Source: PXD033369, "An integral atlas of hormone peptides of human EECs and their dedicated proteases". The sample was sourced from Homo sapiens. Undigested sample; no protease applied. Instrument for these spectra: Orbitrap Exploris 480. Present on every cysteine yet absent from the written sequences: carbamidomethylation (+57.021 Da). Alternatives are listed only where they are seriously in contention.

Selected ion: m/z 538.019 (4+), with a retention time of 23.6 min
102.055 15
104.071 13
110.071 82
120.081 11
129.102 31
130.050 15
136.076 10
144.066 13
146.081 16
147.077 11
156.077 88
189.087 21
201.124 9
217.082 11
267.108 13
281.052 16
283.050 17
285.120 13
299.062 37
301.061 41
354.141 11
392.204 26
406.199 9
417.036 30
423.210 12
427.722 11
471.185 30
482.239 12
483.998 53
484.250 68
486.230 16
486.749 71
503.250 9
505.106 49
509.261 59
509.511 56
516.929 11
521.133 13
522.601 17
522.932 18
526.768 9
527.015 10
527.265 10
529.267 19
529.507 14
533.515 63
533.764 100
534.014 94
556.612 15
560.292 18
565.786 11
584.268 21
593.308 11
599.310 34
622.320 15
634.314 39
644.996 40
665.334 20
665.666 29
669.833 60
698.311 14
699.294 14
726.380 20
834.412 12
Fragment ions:
- 156.077: y1
- 285.120: y2
- 471.185: y4
- 584.268: y5
- 699.294: y6
- 565.786: y9^2
- 634.314: y10^2
- 423.210: y10^3
- 669.833: y11^2
- 726.380: y12^2
- 834.412: y14^2
- 556.612: y14^3
- 599.310: y15^3
- 644.996: y16^3
- 483.998: y16^4
- 509.261: y17^4
- 217.082: b2
- 354.141: b3
- 482.239: b4
- 698.311: b6
- 406.199: b7^2
- 522.601: b13^3
- 560.292: b14^3
- 622.320: b16^3
- 665.334: b17^3
- 267.108: y2-H2O
- 189.087: a2
- 533.515: precursor-H2O^4
- 533.764: precursor-NH3^4
- 102.055: Imm-E
- 110.071: Imm-H
- 120.081: Imm-F
- 484.250: y16^4 isotope
- 509.511: y17^4 isotope
- 522.932: b13^3 isotope
- 534.014: precursor-NH3^4 isotope
- 665.666: b17^3 isotope
Best match: DTHKSEIAHRFKDLGEEH
Match confidence: almost certain
Elemental formula: C92H141N29O31 | Bond coverage: 13 of 17 | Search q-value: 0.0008 | Order taken from the database: S5-E6, R10-K12, G15-E16